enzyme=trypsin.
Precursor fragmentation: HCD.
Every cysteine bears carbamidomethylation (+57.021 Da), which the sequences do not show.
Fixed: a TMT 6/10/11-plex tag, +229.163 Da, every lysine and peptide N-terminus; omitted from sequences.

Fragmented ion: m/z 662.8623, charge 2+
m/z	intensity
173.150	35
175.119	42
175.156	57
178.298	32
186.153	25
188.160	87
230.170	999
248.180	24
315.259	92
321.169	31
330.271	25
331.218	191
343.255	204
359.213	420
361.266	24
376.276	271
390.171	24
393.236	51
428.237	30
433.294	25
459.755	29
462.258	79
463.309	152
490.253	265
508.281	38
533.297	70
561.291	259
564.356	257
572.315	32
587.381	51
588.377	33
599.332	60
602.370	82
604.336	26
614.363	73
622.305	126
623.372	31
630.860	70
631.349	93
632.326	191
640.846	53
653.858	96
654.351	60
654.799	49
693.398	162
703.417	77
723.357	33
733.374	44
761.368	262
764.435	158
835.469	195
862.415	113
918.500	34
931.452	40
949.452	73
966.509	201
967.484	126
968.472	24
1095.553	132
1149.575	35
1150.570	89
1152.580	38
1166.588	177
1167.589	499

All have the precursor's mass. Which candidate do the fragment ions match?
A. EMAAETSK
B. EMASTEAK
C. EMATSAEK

Select A (EMAAETSK).

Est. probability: 0.99
Assigned peaks: intact tag (230.170) | a(1) (331.218) | b(1) (359.213) | y(1) (376.276) | a(2) (462.258) | y(2) (463.309) | b(2) (490.253) | a(3) (533.297) | b(3) (561.291) | y(3) (564.356) | a(4) (604.336) | b(4) (632.326) | parent-H2O^2 (653.858) | parent-NH3^2 (654.351) | y(4) (693.398) | a(5) (733.374) | b(5) (761.368) | y(5) (764.435) | y(6) (835.469) | b(6) (862.415) | b(7) (949.452) | y(7) (966.509)